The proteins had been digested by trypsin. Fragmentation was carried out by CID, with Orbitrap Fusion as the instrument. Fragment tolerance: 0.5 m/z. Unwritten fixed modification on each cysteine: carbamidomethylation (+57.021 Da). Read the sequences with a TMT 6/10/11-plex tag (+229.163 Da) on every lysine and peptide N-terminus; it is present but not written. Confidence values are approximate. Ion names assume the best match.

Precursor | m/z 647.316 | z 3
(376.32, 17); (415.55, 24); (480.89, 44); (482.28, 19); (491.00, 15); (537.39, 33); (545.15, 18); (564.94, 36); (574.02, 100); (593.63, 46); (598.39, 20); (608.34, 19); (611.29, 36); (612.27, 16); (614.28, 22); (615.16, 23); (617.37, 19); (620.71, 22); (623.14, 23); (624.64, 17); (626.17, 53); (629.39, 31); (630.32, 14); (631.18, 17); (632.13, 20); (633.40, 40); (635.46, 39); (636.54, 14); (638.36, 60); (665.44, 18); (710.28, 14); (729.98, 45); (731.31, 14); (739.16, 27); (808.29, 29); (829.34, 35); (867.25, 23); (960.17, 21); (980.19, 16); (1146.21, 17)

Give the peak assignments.
611.29 -> y4; 739.16 -> y5 +Q; 867.25 -> y6 +Q; 980.19 -> y7 +L; 491.00 -> y7++; 829.34 -> b5; 480.89 -> b6++ +M; 537.39 -> b7++ +L; 665.44 -> b9++ +QQ; 729.98 -> b10++ +E; 482.28 -> y3 or y7-NH3++; 612.27 -> y4 isotope

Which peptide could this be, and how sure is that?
{"EAVNWMLQQECFR": "99%"}

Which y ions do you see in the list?
y4, y5, y6 and y7.